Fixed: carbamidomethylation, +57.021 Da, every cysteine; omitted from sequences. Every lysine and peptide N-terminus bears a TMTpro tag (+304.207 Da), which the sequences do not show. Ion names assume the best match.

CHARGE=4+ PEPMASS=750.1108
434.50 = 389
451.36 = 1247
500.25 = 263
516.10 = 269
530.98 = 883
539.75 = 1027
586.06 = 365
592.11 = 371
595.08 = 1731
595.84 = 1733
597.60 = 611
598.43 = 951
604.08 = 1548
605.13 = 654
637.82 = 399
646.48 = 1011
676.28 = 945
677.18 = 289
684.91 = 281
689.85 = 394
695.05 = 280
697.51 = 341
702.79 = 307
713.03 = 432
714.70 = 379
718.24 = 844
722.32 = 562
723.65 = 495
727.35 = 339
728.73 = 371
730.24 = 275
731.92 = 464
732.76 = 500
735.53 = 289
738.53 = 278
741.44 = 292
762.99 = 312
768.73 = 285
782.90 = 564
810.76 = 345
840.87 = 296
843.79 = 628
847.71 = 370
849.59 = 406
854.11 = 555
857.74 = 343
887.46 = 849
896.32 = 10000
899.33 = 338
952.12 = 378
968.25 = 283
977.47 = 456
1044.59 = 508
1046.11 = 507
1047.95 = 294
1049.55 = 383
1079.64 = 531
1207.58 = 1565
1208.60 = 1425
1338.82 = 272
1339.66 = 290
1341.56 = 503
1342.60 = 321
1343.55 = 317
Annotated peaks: y(1)+ at 451.36 | y(8)++ at 646.48 | y(10)++ at 718.24 | y(11)++ at 782.90 | y(13)++ at 896.32 | b(3)+ at 676.28 | b(6)+ at 977.47 | b(7)++ at 539.75 | b(8)+ at 1207.58 | b(3)+ iso1 at 677.18 | b(8)+ iso1 at 1208.60
Best match: EIEEGDTEPEEGSPLEEENEK (0.99)
Molecular formula: C113[13C]14H199N25[15N]4O53
Precursor error: +0.7 ppm
Bonds covered: 8 of 20
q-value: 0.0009
Precursor neutral mass: 2996.414 Da
Stretches of unproven order: E1-E3, E4-D6, P9-E10, G12-S13, P14-E20

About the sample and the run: This sample is of Mus musculus origin. Sample conditions: material: liver; mixed channels: liver from 8 mouse strains (129S1/SvImJ, A/J, C57BL/6J, CAST/EiJ, NOD/ShiLtJ, NZO/HlLtJ, PWK/PhJ, WSB/EiJ). The proteins underwent trypsin digestion. Recorded with CID fragmentation (instrument: Orbitrap Eclipse). Fragment tolerance: 0.5 m/z.